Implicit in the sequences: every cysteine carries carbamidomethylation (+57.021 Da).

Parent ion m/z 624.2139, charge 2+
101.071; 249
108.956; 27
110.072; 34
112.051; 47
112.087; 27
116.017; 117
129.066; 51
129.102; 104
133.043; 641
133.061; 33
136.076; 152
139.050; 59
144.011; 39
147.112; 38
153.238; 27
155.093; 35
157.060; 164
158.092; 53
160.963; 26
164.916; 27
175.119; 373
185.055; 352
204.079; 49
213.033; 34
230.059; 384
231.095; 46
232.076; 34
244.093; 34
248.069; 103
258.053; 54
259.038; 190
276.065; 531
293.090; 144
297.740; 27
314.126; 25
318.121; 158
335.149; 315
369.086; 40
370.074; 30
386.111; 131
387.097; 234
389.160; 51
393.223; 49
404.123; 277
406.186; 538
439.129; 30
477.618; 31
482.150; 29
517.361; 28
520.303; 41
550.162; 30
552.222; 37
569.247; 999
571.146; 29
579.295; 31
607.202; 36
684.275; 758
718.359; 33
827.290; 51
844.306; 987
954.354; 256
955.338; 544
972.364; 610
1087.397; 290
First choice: CDQCDYACR
Match confidence: 0.99
Not ruled out: -
Modified residues: only the fixed ones; Molecular formula: C46H70N16O19S3; Share of listed intensity explained: 77%; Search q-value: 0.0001; From protein: Transcriptional repressor CTCF (CTCF, P49711); Position in protein: 497-505; Neutral mass: 1246.413 Da; Residues the ladder does not order: none
Assigned peaks:
175.119: y1
335.149: y2
406.186: y3
569.247: y4
684.275: y5
844.306: y6
972.364: y7
1087.397: y8
276.065: b2
404.123: b3
158.092: y1-NH3
318.121: y2-NH3
389.160: y3-NH3
552.222: y4-NH3
954.354: y7-H2O
955.338: y7-NH3
258.053: b2-H2O
386.111: b3-H2O
387.097: b3-NH3
133.043: a1
248.069: a2
204.079: int(AC-CO)
232.076: int(AC)
244.093: int(DQ)
439.129: int(CDY)
101.071: imm. Q
112.087: imm. R-NH3
136.076: imm. Y

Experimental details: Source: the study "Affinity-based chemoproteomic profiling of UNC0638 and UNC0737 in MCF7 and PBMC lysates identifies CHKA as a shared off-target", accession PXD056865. Material from Homo sapiens was analysed. Affinity-based chemoproteomics was used to find protein targets of the G9a/GLP inhibitor UNC0638 and its inactive control UNC0737. A biotinylated UNC0638 analogue on streptavidin beads enriched binders from MCF7 or PBMC lysates pre-incubated with DMSO, UNC0638 or UNC0737 as competitors. Recorded for this sample: strain: peripheral blood mononuclear cells; material: whole cell lysate; extract: affinity pull-down on immobilised UNC0965 (biotinylated UNC0638). For digestion, trypsin was used. Spectra from Q Exactive. Fragment peaks have been charge-reduced to 1+ wherever their charge could be determined.